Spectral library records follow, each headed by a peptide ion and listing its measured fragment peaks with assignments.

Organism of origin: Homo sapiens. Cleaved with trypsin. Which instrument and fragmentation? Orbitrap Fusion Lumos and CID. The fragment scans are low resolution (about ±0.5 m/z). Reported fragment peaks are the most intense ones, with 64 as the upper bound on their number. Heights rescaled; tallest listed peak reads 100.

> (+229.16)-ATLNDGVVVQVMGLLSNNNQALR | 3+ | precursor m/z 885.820
288.26, 8% y2
359.14, 22% y3
487.26, 15% y4
500.39, 18% b8++
550.04, 24%
601.26, 29% y5
602.34, 10% y5 isotope
613.87, 12% b10++
663.47, 61% b11++
664.14, 25%
715.34, 26% y6
716.37, 9%
729.11, 25% b12++
757.27, 50% b13++
757.94, 77%
812.39, 11% y7-NH3
814.12, 93% b14++
814.91, 37%
829.40, 59% y7
830.38, 27% y7 isotope
870.54, 28% b15++
871.35, 10%
874.57, 15%
898.44, 8% y8-H2O
899.40, 27% y8-NH3
900.42, 44% b7
901.43, 14% b7 isotope
914.58, 18%
916.40, 100% y8
917.38, 44% y8 isotope
918.34, 7%
999.44, 21% b8
1000.48, 15% b8 isotope
1012.52, 15% y9-NH3
1028.28, 29% b18++
1029.40, 29% y9
1030.43, 16% y9 isotope
1085.09, 10% b19++
1098.59, 32% b9
1099.50, 20% b9 isotope
1141.25, 9%
1149.37, 27% b20++
1150.13, 20%
1176.24, 15%
1182.51, 9% y11-NH3
1184.90, 38% b21++
1185.56, 13%
1199.54, 20% y11
1200.51, 13% y11 isotope
1226.65, 9% b10
1227.58, 8% b10 isotope
1232.86, 16%
1241.46, 25% b22++
1242.17, 7%
1325.72, 13% b11
1326.68, 10% b11 isotope
1330.63, 7% y12
1405.64, 10%
1456.65, 9% b12
1457.75, 7% b12 isotope
1626.86, 9% b14
1627.72, 8% b14 isotope
1739.81, 8% b15
1740.95, 13%
Reliability: 99%

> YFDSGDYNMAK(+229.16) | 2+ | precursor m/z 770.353
283.14, 12% a2
311.16, 9% b2
375.20, 7%
376.29, 72% y1
377.27, 5% y1 isotope
426.12, 13% b3
447.25, 100% y2
448.27, 7% y2 isotope
471.25, 5%
473.28, 5%
513.14, 9% b4
578.27, 56% y3
579.25, 7% y3 isotope
584.36, 7%
606.46, 6%
615.31, 14% y9++
649.14, 6%
652.21, 5%
667.20, 11% b6-H2O
685.19, 20% b6
688.84, 8% y10++
692.35, 72% y4
693.32, 10% y4 isotope
705.30, 5%
735.43, 9%
738.38, 7%
739.12, 6%
752.23, 5%
752.99, 6%
756.51, 5%
761.40, 11% parent-H2O++
762.07, 5%
783.27, 6%
803.54, 5%
812.43, 5%
817.62, 6%
818.69, 5%
830.21, 11% b7-H2O
840.24, 11%
848.19, 19% b7
849.28, 5% b7 isotope
855.39, 47% y5
856.36, 9% y5 isotope
927.20, 5%
944.47, 7%
945.29, 11% b8-NH3
956.45, 5%
962.21, 14% b8
970.46, 20% y6
971.45, 5% y6 isotope
1027.42, 33% y7
1028.44, 8% y7 isotope
1058.23, 5%
1075.25, 7% b9-H2O
1076.31, 11% b9-NH3
1093.32, 24% b9
1094.30, 6% b9 isotope
1114.49, 29% y8
1115.49, 7% y8 isotope
1146.32, 5% b10-H2O
1147.23, 13%
1164.38, 20% b10
1229.47, 27% y9
1230.40, 8% y9 isotope
Reliability: 99%

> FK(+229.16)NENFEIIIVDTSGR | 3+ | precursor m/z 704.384
232.26, 20% y2
248.16, 21%
319.24, 19% y3
376.32, 37%
420.17, 30% y4
432.34, 16%
473.31, 52%
505.37, 19% b2 or b6++
517.16, 19% y5-H2O
522.31, 27%
523.27, 24%
535.25, 88% y5
536.09, 16% y5 isotope
544.44, 20%
561.45, 37%
570.40, 15%
589.29, 15%
595.64, 25%
609.28, 30%
613.92, 20%
617.44, 35%
618.34, 44%
623.45, 15%
626.55, 59% b8++
634.27, 100% y6
635.09, 38% y6 isotope
660.51, 17%
661.77, 19%
666.06, 17%
674.53, 53%
675.29, 31%
680.81, 16%
682.75, 31% b9++ or y12++
683.44, 65%
693.24, 14%
717.33, 17%
724.53, 18%
725.62, 20%
729.42, 20%
730.94, 26%
739.85, 85% b10++
740.56, 18%
747.28, 96% y7
748.27, 52%
750.72, 17%
762.14, 27%
763.14, 18%
789.06, 40% b11++
789.78, 24%
834.41, 21% a5
846.58, 26% b12++
860.31, 73% y8
861.31, 48% y8 isotope
883.13, 25%
884.07, 16%
886.53, 19%
887.55, 20%
897.41, 30% b13++
934.14, 15%
941.38, 17%
969.62, 16%
973.39, 24%
974.50, 25%
1103.41, 14%
Reliability: 99%